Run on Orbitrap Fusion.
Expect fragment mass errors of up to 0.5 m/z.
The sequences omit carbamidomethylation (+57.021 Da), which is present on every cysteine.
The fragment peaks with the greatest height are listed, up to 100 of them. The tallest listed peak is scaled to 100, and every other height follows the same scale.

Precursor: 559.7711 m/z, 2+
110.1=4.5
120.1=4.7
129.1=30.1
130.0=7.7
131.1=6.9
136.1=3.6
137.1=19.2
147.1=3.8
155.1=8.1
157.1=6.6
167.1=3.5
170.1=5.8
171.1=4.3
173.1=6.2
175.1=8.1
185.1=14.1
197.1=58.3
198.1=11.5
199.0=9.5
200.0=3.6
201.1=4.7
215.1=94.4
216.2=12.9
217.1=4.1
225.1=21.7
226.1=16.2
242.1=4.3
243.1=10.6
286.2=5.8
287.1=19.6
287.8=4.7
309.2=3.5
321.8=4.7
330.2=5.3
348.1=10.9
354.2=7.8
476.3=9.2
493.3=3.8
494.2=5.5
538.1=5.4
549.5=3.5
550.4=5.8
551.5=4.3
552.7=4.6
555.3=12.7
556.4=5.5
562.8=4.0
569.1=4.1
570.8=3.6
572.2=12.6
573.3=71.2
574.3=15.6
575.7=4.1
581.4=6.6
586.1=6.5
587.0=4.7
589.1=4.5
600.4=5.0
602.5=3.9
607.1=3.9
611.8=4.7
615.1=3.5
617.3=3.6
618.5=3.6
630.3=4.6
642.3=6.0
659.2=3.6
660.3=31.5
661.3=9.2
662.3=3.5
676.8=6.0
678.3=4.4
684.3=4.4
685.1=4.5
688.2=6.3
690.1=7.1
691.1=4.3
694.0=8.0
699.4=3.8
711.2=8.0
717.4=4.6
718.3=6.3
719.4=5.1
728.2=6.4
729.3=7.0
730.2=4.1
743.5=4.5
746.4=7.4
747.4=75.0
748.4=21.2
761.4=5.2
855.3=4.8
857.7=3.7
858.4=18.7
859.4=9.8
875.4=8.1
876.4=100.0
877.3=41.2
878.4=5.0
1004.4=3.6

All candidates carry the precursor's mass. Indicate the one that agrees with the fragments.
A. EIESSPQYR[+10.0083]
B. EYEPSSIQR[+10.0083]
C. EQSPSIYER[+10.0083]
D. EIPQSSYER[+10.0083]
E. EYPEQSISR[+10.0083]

A (EIESSPQYR[+10.0083]).

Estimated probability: 99%
Interpreted peaks: imm. Y 136.1; y1-H2O 167.1; y1 185.1; a2 215.1; b2-H2O 225.1; b2 243.1; y4++ 287.1; y2 348.1; b3-H2O 354.2; y3 476.3; y4-H2O 555.3; y4-H2O isotope 556.4; y4 573.3; y4 isotope 574.3; y5-H2O 642.3; y5 660.3; y5 isotope 661.3; y6-H2O 729.3; y6-H2O isotope 730.2; y6 747.4; y6 isotope 748.4; y7-H2O 858.4; y7 876.4; y7 isotope 877.3